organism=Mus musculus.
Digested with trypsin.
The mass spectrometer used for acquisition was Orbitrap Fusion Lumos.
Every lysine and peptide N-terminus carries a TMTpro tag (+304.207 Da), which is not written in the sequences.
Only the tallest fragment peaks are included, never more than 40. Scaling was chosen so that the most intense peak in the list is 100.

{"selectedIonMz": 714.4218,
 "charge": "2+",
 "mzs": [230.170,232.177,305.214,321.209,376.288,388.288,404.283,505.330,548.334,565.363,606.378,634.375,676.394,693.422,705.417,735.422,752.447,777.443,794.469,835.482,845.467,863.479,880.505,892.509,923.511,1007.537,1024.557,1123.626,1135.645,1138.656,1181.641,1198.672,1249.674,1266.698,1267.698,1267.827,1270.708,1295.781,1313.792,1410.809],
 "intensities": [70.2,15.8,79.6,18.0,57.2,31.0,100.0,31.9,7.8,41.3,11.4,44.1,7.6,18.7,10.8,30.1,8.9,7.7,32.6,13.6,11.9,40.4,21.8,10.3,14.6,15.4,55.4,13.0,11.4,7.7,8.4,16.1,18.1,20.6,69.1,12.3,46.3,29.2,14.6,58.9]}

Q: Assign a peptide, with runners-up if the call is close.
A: VTETQKN
Match probability: 99%

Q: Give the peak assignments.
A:
565.363,y2+
693.422,y3+
794.469,y4+
923.511,y5+
1024.557,y6+
404.283,b1+
505.330,b2+
634.375,b3+
735.422,b4+
863.479,b5+
1295.781,b6+
548.334,y2-NH3+
676.394,y3-NH3+
777.443,y4-NH3+
1007.537,y6-NH3+
845.467,b5-H2O+
376.288,a1+
606.378,a3+
835.482,a5+
705.417,prec-H2O++
305.214,whole tag

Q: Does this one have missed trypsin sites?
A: Count: 1. Location: after K6.